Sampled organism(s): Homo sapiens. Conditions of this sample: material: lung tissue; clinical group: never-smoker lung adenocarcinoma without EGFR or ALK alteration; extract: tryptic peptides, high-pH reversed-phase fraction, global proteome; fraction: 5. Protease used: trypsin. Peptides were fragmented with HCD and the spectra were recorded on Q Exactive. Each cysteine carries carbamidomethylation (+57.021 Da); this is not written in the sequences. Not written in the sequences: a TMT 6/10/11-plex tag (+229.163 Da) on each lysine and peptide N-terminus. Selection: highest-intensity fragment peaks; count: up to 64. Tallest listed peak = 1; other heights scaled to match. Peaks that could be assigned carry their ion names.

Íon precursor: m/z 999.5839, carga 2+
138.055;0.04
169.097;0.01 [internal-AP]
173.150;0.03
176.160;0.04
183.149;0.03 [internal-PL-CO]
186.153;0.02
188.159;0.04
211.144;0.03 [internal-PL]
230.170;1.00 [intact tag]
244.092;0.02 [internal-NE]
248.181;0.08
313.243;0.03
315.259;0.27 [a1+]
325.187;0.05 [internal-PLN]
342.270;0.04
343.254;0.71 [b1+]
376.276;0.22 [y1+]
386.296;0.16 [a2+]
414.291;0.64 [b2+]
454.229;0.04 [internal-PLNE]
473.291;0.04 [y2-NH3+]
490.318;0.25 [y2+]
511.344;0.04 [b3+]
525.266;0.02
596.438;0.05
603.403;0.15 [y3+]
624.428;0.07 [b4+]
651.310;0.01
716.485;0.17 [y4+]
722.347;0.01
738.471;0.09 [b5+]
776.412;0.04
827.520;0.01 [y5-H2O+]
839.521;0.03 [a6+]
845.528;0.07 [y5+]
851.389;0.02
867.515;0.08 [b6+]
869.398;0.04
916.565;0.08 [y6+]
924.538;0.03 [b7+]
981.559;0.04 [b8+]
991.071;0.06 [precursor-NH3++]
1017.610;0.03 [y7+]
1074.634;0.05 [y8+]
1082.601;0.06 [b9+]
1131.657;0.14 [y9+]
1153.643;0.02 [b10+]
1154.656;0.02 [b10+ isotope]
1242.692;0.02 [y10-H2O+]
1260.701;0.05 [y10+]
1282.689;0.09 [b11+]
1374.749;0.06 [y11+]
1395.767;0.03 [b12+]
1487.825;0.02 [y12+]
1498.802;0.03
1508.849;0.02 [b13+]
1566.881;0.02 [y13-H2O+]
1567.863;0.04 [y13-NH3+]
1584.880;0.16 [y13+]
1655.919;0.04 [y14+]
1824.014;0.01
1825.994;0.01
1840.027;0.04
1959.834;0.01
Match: LAPLNEGGTAELLNK, 99%
Error: -1.5 ppm | Backbone bonds with an ion: 14 of 14 | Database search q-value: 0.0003 | Protein match: Leucine zipper transcription factor-like protein 1 (LZTFL1, Q9NQ48) | Species: Homo sapiens | Residues the ladder does not order: none